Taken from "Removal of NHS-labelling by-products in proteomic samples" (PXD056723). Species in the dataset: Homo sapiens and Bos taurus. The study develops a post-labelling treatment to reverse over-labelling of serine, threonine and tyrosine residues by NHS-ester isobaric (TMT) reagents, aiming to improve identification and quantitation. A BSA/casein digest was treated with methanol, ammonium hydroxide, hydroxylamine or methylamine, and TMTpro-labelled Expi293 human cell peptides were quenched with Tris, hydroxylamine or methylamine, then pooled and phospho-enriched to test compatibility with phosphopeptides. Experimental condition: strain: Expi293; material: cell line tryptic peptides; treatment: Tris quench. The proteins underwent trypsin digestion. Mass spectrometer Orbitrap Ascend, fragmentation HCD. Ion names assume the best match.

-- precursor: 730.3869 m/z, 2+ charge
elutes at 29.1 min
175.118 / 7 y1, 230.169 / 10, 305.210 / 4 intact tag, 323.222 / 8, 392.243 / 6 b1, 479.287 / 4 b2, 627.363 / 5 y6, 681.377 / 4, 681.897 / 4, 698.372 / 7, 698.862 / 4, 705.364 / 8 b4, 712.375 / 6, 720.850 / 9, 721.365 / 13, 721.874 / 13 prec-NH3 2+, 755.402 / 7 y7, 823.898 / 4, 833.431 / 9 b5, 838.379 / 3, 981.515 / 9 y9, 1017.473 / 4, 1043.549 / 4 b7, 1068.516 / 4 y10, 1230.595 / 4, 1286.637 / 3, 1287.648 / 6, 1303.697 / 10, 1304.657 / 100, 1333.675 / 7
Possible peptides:
  (+304.21)-SSPEQPIGQGR | very strong
Calculated mass: 1458.7751 Da | Mass error: -10.9 ppm | Intensity explained: 28% | Protein: Integrator complex subunit 1 (INTS1, Q8N201) | Residues: 1326-1336 | Protein's organism: Homo sapiens | Stretches of unproven order: P3-E4, P6-I7, G8-G10